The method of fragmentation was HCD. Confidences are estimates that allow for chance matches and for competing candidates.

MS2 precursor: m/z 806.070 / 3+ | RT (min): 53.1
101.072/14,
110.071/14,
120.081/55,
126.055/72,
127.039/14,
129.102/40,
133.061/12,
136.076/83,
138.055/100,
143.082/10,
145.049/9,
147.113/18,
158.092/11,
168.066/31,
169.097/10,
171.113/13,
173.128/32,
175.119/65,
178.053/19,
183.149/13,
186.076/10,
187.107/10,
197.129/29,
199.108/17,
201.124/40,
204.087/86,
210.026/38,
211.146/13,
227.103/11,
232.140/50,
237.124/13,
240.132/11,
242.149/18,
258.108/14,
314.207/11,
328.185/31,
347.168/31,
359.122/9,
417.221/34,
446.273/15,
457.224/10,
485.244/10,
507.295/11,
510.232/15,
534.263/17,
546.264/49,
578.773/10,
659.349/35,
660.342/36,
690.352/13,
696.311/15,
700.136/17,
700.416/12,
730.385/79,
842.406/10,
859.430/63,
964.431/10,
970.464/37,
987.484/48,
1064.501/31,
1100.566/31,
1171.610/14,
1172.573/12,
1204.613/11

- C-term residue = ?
  R = arginine.

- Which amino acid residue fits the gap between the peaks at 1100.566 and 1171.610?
  They sit 71.044 apart, and that matches alanine (A) (residue mass 71.037).

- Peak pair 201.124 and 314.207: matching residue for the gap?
  Measured gap 113.083 versus residue mass 113.084: a match to leucine or isoleucine (L/I).

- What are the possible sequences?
  SLLGAAM[+15.9949]PASTSAAALQEALENAGR - highly likely

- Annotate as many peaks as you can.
  730.385 -> y7, 175.119 -> y1, 859.430 -> y8, 232.140 -> y2, 546.264 -> y5, 987.484 -> y9, 201.124 -> b2, 970.464 -> y9-17, 660.342 -> b7, 659.349 -> y6, 417.221 -> y4, 173.128 -> a2, 1100.566 -> y10, 242.149 -> LGA internal, 101.072 -> Q immonium, 1171.610 -> y11, 158.092 -> y1-17, 314.207 -> b3, 485.244 -> y9-18^2+, 842.406 -> y8-17

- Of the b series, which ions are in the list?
  b2, b3 and b7.